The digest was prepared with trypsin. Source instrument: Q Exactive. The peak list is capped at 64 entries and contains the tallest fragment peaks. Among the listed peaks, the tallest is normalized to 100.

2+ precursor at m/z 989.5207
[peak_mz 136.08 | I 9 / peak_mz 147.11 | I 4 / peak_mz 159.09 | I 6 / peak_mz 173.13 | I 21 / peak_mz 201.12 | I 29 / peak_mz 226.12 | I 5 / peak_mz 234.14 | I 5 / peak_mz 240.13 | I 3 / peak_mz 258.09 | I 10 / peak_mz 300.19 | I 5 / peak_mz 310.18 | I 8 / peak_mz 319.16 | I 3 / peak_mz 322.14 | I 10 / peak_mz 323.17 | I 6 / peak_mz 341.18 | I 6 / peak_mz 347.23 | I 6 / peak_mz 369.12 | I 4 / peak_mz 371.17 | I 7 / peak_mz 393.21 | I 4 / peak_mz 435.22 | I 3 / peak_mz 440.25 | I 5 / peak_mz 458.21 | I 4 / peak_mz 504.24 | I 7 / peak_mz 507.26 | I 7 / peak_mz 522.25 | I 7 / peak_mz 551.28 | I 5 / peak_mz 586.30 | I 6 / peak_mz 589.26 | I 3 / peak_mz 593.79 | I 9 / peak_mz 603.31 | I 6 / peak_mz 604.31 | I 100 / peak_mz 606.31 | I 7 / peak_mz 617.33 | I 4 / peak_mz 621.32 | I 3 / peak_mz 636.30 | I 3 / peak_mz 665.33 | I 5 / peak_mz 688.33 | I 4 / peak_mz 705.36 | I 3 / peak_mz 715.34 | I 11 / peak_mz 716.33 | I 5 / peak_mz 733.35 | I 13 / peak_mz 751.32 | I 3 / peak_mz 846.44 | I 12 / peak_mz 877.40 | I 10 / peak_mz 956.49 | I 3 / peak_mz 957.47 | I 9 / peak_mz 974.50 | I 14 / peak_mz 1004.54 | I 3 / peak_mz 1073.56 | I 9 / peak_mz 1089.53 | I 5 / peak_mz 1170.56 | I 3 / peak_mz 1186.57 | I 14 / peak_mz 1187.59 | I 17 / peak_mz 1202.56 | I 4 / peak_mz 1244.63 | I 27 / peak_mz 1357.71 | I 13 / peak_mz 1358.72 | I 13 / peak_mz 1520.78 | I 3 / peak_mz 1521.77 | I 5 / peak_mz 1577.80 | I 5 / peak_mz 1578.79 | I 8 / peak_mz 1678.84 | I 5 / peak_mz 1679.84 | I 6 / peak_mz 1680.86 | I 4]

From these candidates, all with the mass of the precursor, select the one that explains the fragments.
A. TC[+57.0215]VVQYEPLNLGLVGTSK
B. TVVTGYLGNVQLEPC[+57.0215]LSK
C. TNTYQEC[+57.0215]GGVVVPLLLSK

(B)
Matched ions (b and y): 2 for A, 18 for B and 3 for C.

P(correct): 99%
Assignments:
m/z 604.31: y5
m/z 201.12: b2
m/z 1244.63: y11
m/z 173.13: a2
m/z 974.50: y8
m/z 733.35: y6
m/z 1358.72: y12 isotope
m/z 1357.71: y12
m/z 846.44: y7
m/z 715.34: y6-H2O
m/z 258.09: int. PC[+57.0215]
m/z 322.14: int. TGY
m/z 957.47: y8-NH3
m/z 136.08: immonium Y
m/z 1073.56: y9
m/z 507.26: y4
m/z 371.17: int. PC[+57.0215]L
m/z 347.23: y3
m/z 586.30: y5-H2O
m/z 1679.84: y15 isotope
m/z 603.31: b6-H2O
m/z 1577.80: y14
m/z 234.14: y2
m/z 716.33: y6-NH3
m/z 1678.84: y15
m/z 440.25: b5-H2O
m/z 300.19: b3
m/z 1521.77: y13 isotope
m/z 147.11: y1
m/z 458.21: int. PC[+57.0215]LS
m/z 621.32: b6
m/z 1004.54: b10
m/z 956.49: y8-H2O
m/z 1520.78: y13
m/z 435.22: int. TGYL